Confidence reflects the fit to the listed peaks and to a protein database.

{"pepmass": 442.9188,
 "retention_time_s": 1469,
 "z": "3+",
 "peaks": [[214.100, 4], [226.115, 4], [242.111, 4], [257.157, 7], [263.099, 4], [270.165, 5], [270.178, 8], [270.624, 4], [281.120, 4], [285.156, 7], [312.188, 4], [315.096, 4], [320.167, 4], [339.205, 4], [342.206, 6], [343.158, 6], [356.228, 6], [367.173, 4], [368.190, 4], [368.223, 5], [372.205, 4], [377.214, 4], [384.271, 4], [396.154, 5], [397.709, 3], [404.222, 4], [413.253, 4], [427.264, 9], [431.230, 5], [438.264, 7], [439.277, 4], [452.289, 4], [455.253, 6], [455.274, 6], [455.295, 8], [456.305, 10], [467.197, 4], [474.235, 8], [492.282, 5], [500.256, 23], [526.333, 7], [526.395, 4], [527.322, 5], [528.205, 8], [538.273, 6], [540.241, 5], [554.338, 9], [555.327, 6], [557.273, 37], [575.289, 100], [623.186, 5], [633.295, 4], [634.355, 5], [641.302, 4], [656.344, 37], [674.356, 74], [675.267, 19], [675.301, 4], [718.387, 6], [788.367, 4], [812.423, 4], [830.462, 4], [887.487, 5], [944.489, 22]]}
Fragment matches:
- y4, 431.230
- y6 +GS, 575.289
- y7 +V, 674.356
- y9 +GV, 830.462
- y10 +G, 887.487
- y11 +G, 944.489
- b3 +VAV, 270.178
- b7, 554.338
- y5-18, 500.256
- y6-18, 557.273
- y7-18, 656.344
- y9-18, 812.423
- a7, 526.333
- internal-LGGG, 285.156
Interpretation: VAVLGGGVVGSNAAR, probability 99%
Modifications: none
Elemental formula: C56H99N19O18
Calculated mass: 1325.7415 Da
Precursor error: -5.3 ppm
Matched intensity: 56%
Protein match: Alanine dehydrogenase (CCNA_03689, A0A0H3CC84)
Protein positions: 171-185
Species: Caulobacter vibrioides
Observed mass: 1325.735 Da
Order not fixed by the main ion series: V1-V3, G10-S11, N12-R15

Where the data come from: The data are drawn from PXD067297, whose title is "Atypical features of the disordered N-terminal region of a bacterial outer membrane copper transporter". The sample is from Caulobacter vibrioides NA1000. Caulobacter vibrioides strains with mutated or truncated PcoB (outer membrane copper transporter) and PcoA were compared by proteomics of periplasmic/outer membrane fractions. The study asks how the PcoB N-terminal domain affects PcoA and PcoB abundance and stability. Recorded for this sample: strain: NA1000; medium: PYE. The peptides come from proteins digested with trypsin. The mass spectrometer was timsTOF Pro.